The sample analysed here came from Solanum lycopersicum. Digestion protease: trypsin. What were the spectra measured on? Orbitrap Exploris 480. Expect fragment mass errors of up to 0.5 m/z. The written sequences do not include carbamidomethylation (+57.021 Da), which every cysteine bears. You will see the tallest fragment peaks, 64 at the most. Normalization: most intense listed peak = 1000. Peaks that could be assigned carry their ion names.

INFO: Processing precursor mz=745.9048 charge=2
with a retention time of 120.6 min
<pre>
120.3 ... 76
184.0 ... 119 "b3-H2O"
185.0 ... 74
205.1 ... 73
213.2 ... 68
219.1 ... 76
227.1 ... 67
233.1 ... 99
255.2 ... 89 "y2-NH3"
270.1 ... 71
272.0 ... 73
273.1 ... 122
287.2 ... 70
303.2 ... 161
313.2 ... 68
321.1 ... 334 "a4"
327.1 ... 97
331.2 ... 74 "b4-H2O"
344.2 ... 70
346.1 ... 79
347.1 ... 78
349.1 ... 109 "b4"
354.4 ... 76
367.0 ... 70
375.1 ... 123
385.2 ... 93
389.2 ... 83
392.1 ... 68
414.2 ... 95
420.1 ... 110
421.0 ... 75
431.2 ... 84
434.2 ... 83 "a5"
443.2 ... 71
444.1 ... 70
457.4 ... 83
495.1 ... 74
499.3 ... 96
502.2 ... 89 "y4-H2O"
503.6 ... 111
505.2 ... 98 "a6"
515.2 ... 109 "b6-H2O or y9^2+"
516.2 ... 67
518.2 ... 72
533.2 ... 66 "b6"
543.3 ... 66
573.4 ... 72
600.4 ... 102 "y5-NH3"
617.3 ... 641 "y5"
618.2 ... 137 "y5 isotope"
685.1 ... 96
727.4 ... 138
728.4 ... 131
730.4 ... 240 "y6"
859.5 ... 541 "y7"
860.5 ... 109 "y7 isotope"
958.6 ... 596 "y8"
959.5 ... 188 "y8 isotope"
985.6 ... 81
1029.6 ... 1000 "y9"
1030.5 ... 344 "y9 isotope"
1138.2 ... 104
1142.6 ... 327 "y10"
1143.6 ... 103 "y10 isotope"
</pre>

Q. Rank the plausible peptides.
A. {"GSGFIAVEIPFTPR": 0.99}

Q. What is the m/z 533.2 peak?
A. You are looking at b6 at m/z 533.2, which corresponds to the first 6 residues (GSGFIA), charge 1+.

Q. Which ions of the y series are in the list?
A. y5, y6, y7, y8, y9 and y10.